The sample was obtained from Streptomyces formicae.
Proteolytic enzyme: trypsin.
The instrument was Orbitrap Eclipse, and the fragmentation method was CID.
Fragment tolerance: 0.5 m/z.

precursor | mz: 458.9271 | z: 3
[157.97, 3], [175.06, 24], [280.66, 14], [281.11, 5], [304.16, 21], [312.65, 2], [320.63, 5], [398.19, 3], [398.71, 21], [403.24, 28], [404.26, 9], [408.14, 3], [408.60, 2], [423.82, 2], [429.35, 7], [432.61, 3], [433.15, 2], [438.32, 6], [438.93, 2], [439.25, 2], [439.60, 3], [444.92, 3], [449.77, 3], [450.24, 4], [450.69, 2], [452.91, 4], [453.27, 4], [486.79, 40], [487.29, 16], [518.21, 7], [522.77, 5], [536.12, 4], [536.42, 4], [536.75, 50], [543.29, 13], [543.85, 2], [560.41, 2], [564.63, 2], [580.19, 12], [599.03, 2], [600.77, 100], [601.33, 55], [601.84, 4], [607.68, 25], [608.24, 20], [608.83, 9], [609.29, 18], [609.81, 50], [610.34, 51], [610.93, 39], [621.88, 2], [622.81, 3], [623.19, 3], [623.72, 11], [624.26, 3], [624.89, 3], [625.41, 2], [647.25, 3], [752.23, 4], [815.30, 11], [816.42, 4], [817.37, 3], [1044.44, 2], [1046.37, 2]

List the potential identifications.
[TMTpro]-VRPAEDLDR (0.99)

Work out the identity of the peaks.
y(1)	175.06
y(3)	403.24
y(4)	518.21
y(5)	647.25
y(7)	815.30
y(7)++	408.14
b(2)	560.41
b(2)++	280.66
b(5)++	429.35
b(8)++	600.77
b(7)++ or b(2)-NH3	543.29
y(7) isotope	816.42